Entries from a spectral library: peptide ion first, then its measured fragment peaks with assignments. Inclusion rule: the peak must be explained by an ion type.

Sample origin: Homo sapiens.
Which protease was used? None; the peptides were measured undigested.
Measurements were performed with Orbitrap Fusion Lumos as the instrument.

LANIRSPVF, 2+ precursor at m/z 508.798
120.081[29] <imm(F)>
157.133[24] <a2>
166.086[24] <y1>
185.128[18] <b2>
197.128[3] <internal-PV>
299.170[7] <b3>
319.192[3] <b6-H2O^2>
568.356[5] <b5>
587.333[16] <y5-H2O>
605.339[16] <y5>
655.389[17] <b6>
718.425[14] <y6>
724.444[14] <a7>
735.415[6] <b7-NH3>
752.438[9] <b7>
823.514[69] <a8>
832.466[100] <y7>
851.509[49] <b8>
903.503[52] <y8>
Assignment confidence: very high

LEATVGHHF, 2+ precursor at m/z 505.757
110.071[4] <imm(H)>
120.081[9] <imm(F)>
173.092[4] <internal-AT>
215.139[45] <a2>
243.133[51] <b2>
303.144[17] <y2>
314.170[8] <b3>
375.687[5] <y7-H2O^2>
384.691[9] <y7^2>
397.207[6] <b4-H2O>
415.218[4] <b4>
440.207[13] <y3>
496.751[5] <prec-H2O^2>
497.223[22] <y4>
596.293[21] <y5>
679.333[4] <y6-H2O>
697.340[31] <y6>
750.365[20] <y7-H2O>
768.377[100] <y7>
879.407[9] <y8-H2O>
897.423[22] <y8>
Assignment confidence: very high

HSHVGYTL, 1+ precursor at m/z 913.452
110.071[60] <imm(H)>
197.104[8] <a2>
225.098[100] <b2>
324.165[51] <internal-SHV>
362.156[64] <b3>
433.230[58] <a4>
457.219[42] <internal-HVGY>
461.224[21] <b4>
518.246[20] <b5>
681.306[22] <b6>
689.359[90] <y6>
776.398[20] <y7>
895.440[32] <prec-H2O>
Assignment confidence: very high

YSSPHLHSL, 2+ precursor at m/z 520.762
110.071[8] <imm(H)>
132.102[9] <y1>
136.075[100] <imm(Y)>
219.133[10] <y2>
223.108[33] <a2>
233.092[34] <b2-H2O>
235.118[7] <internal-PH>
251.102[10] <b2>
303.670[14] <y5^2>
320.123[13] <b3-H2O>
352.197[14] <y6^2>
356.192[28] <y3>
606.335[18] <y5>
703.386[41] <y6>
790.418[14] <y7>
877.452[18] <y8>
Assignment confidence: very high